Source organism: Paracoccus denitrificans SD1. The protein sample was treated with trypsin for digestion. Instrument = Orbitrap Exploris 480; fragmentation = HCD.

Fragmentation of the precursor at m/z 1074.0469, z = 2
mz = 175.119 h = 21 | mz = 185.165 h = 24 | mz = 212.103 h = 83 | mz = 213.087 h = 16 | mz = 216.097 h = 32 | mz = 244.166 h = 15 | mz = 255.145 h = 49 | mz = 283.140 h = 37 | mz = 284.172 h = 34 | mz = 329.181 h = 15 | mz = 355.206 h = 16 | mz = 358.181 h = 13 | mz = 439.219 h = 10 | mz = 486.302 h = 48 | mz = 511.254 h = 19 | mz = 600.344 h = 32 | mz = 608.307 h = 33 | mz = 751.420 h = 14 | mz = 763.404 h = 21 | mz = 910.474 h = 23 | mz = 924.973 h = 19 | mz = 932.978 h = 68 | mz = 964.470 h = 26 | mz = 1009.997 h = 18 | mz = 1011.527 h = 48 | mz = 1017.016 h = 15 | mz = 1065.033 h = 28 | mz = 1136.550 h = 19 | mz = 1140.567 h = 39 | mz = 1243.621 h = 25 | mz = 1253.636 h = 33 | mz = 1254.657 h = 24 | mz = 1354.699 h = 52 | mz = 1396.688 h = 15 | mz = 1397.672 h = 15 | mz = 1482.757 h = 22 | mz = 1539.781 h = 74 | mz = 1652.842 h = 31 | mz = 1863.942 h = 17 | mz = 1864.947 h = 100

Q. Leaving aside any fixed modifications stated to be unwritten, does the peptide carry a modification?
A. No.

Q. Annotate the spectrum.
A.
y1 +R 175.119
y4 +PTL 486.302
y5 +N 600.344
y6 +Y 763.404
y7 +F 910.474
y8 +T 1011.527
y9 +E 1140.567
y10 +L 1253.636
y11 +T 1354.699
y12 +Q 1482.757
y13 +G 1539.781
y14 +L 1652.842
y16 +PD 1864.947
y16^2+ 932.978
y18^2+ +PA 1017.016
b3 +GGP 212.103
b4 +A 283.140
b7 +PDL 608.307
b12 1136.550
a4 255.145
precursor-18^2+ 1065.033
internal-PD 213.087
internal-PDLGQ 511.254

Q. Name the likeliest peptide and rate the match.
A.
1) GGPAPDLGQTLETFYNPTLR (prob. 90%)

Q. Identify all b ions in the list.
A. b3, b4, b7 and b12.

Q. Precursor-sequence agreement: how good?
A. The calculated m/z is 1074.0420, so the error is +4.5 ppm.

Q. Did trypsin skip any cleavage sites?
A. None.

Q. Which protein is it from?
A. Enoyl-CoA hydratase / short chain enoyl-CoA hydratase (Pden_4799, A1BBG6), residues 74 to 93.